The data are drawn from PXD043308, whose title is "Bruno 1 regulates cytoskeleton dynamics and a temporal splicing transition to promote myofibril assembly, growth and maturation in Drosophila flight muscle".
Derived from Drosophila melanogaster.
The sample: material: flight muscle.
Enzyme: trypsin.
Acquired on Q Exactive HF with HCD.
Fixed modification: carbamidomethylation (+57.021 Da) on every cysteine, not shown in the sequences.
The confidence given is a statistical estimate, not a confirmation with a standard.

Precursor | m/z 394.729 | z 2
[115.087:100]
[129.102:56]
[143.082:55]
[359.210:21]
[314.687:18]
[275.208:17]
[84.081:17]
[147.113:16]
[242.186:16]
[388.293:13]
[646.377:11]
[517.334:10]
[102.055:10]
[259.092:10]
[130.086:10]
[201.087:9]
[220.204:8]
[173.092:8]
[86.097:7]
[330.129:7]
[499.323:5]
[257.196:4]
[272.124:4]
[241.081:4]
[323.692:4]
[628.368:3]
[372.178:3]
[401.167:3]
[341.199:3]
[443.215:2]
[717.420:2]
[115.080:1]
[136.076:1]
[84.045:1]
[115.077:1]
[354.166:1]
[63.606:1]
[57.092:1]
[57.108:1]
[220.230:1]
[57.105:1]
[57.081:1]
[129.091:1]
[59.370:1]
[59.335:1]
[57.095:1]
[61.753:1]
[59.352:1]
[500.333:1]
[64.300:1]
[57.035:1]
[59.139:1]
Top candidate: AAEELKK (prob. 0.99)
Modifications: none | Monoisotopic mass: 787.4440 Da | Intensity explained: 93% | Bond coverage: 6 of 6 | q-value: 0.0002
Peak annotations:
immonium E-H2O 84.045
immonium K-NH3 84.081
immonium L/I 86.097
immonium E 102.055
a2 115.087
y1-H2O 129.102
y1-NH3 130.086
b2 143.082
y1 147.113
int. AE-CO 173.092
int. AE 201.087
int. EE-H2O 241.081
int. LK 242.186
y2-H2O 257.196
int. EE 259.092
b3 272.124
y2 275.208
y5-H2O++ 314.687
y5++ 323.692
int. AEE 330.129
int. EEL-H2O 354.166
y6++ 359.210
int. EEL 372.178
y3 388.293
b4 401.167
int. AEEL 443.215
y4-H2O 499.323
y4 517.334
y5-H2O 628.368
y5 646.377
y6 717.420